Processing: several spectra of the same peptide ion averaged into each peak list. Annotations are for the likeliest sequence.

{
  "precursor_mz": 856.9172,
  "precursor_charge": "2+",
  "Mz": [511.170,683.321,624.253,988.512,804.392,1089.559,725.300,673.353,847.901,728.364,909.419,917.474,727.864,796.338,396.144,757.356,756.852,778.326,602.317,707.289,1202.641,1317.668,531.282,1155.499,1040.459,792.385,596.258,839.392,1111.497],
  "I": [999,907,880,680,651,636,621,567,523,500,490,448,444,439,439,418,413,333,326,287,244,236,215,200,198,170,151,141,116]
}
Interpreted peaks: 511.17 b4, 624.25 b5, 988.51 y9, 804.39 y7, 1089.56 y10, 725.30 b6, 673.35 y6, 847.90 prec-H2O++, 728.36 y13++ 13C, 909.42 b8, 917.47 y8, 727.86 y13++, 796.34 b7, 396.14 b3, 778.33 b7-H2O, 602.32 y5, 707.29 b6-H2O, 1202.64 y11, 1317.67 y12, 531.28 y4, 1040.46 b9, 792.39 y14++, 596.26 a5, 1111.50 b10
Peptide candidates:
1. [Acetyl]-SEHDLTALMAAQLDR (confidence 99%)
Mods: acetylation on the N-terminus
Calculated mass: 1711.8199 Da
Backbone bonds with an ion: 11 of 14
Residues the ladder does not order: Q12-R15

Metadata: Organism of origin: Zea mays. For these spectra the fragmentation method was CID.